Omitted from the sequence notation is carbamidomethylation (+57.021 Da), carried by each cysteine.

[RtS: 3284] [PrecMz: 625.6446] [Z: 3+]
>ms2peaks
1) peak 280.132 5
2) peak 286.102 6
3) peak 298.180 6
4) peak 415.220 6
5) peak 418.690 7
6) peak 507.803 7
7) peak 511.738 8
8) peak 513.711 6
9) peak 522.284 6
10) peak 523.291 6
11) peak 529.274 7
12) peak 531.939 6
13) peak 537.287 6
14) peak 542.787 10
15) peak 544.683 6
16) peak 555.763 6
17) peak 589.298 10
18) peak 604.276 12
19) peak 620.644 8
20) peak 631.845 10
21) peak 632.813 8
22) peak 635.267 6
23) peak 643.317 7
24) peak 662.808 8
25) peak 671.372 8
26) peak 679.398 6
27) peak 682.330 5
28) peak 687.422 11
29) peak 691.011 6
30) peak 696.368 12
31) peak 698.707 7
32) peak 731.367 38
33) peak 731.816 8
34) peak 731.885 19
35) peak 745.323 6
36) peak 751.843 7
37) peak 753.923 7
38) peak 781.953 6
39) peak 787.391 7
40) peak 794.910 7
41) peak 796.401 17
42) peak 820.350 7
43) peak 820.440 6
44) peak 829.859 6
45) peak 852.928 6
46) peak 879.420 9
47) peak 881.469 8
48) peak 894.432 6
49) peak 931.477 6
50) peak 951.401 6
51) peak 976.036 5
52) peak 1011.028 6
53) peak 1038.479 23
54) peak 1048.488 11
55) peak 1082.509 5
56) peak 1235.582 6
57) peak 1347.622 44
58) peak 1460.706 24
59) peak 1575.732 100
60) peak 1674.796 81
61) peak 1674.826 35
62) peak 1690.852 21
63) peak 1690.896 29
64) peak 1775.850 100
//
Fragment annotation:
* 1775.850 = y15
* 1575.732 = y13
* 1674.796 = y14
* 1347.622 = y11
* 1460.706 = y12
* 604.276 = y4
* 879.420 = y15-H2O(2+)
* 820.350 = y6
* 415.220 = b4
* 682.330 = b7-NH3
Candidates, best first: {"VTVDINGKVETDMYYK": 0.90}
Modifications: none
Formula: C83H131N19O28S
Cleavages seen: 7 of 15
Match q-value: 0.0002
Protein: DUF4403 family protein (D1632_02545, A0A3M7LI18)
Protein positions: 400-415
Precursor neutral mass: 1873.912 Da

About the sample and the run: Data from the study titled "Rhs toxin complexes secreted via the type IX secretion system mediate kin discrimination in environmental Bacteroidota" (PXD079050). The specimen is from Chryseobacterium nematophagum. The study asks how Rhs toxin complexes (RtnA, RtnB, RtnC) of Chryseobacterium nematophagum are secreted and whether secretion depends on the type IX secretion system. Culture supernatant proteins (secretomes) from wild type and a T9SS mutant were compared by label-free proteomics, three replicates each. Experimental condition: material: culture supernatant (secreted proteins); genotype: wild type; time: overnight culture; extract: TCA precipitation. The protease used was trypsin. MS/MS acquired on timsTOF HT.